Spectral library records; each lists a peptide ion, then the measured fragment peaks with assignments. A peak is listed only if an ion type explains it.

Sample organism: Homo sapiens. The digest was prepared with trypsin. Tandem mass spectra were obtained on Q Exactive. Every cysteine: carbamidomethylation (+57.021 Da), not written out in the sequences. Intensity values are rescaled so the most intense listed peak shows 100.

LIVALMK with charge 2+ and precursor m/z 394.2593
72.081=8 <immonium V>
84.081=4 <immonium K-NH3>
86.097=100 <immonium L/I>
104.053=2 <immonium M>
129.102=7 <y1-H2O>
130.086=3 <y1-NH3>
143.118=1 <int(VA-CO)>
147.113=10 <y1>
171.113=5 <int(VA)>
185.129=1 <int(AL)>
185.165=6 <int(IV-CO)>
199.180=43 <a2>
213.160=2 <int(IV)>
227.175=9 <b2>
260.142=2 <y2-H2O>
278.153=13 <y2>
284.197=15 <int(IVA)>
337.715=5 <y6(2+)>
391.237=7 <y3>
397.281=1 <b4>
462.274=7 <y4>
561.344=22 <y5>
674.429=5 <y6>
Estimated confidence: very high, 99%

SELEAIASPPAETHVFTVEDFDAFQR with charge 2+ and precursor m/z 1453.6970
217.081=10 <b2>
243.133=7 <int(EL)>
314.171=14 <int(LEA)>
330.166=12 <b3>
395.194=10 <int(PPAE)>
441.196=7 <b4-H2O>
450.246=5 <y3>
459.209=14 <b4>
512.235=20 <b5-H2O>
521.283=52 <y4>
530.246=38 <b5>
625.319=8 <b6-H2O>
633.299=8 <int(PPAETH)>
636.304=6 <y5>
643.330=15 <b6>
696.358=6 <b7-H2O>
714.367=11 <b7>
783.379=49 <y6>
801.395=8 <b8>
898.407=16 <y7>
1004.971=6 <y17(2+)>
1027.444=20 <y8>
1044.493=8 <y18-H2O(2+)>
1053.501=100 <y18(2+)>
1097.022=20 <y19(2+)>
1126.513=9 <y9>
1132.540=7 <y20(2+)>
1227.567=23 <y10>
1374.635=47 <y11>
1433.691=6 <b14>
1444.680=7 <p-H2O(2+)>
1473.696=16 <y12>
1532.756=8 <b15>
1610.759=18 <y13>
1679.823=6 <b16>
1711.811=22 <y14>
1840.863=8 <y15>
1911.904=8 <y16>
2087.976=7 <y18-H2O>
2105.964=100 <y18>
2176.000=5 <y19-NH3>
2193.002=28 <y19>
2264.039=27 <y20>
Estimated confidence: very high, 99%

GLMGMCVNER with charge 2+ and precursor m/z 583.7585
84.045=11 <immonium E-H2O>
86.097=100 <immonium L/I>
87.056=5 <immonium N>
102.055=10 <immonium E>
104.053=69 <immonium M>
133.042=6 <immonium C(cam)>
143.118=39 <a2>
158.092=5 <y1-NH3>
171.112=18 <b2>
175.119=23 <y1>
189.068=9 <int(MG)>
418.205=9 <y3>
517.274=12 <y4>
677.303=33 <y5>
808.342=15 <y6>
865.364=57 <y7>
996.403=18 <y8>
Estimated confidence: very high, 99%